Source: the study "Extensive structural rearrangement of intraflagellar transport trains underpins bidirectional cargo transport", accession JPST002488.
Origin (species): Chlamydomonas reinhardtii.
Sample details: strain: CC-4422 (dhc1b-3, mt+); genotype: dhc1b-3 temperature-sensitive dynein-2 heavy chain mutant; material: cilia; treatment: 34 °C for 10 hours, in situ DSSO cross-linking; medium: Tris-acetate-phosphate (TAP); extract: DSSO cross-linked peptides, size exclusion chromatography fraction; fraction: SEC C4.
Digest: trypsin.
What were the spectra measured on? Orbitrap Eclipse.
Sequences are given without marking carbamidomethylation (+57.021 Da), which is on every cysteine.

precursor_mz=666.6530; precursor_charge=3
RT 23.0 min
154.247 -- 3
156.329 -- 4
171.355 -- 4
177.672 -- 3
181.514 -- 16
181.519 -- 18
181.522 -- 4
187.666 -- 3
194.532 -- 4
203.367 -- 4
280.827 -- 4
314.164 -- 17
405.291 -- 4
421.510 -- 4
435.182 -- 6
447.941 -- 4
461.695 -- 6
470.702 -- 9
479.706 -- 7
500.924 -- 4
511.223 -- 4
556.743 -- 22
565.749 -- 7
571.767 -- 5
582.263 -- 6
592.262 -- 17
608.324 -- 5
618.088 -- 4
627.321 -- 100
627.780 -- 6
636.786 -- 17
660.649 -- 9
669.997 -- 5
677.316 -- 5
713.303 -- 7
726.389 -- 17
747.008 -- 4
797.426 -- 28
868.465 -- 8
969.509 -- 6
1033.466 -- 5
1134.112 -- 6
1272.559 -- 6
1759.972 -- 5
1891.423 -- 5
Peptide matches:
- SGHSAAAMSSAATAAVPGGPGSR: 90%
Molecular formula: C80H132N28O30S; Calculated monoisotopic mass: 1996.9385 Da; Mass error: -0.7 ppm; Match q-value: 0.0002; From protein: Uncharacterized protein (CHLRE_16g656350v5, A0A2K3CT82); Protein positions: 1692-1714; Organism: Chlamydomonas reinhardtii
Annotated peaks:
627.321	y7
314.164	y7++
726.389	y8
797.426	y9
868.465	y10
969.509	y11
511.223	b6
582.263	b7
713.303	b8
479.706	b11++
565.749	b13++
1272.559	b15
636.786	b15++
435.182	b10-H2O++
470.702	b11-H2O++
556.743	b13-H2O++
592.262	b14-H2O++
627.780	b15-H2O++
677.316	b16-H2O++
660.649	prec-H2O+++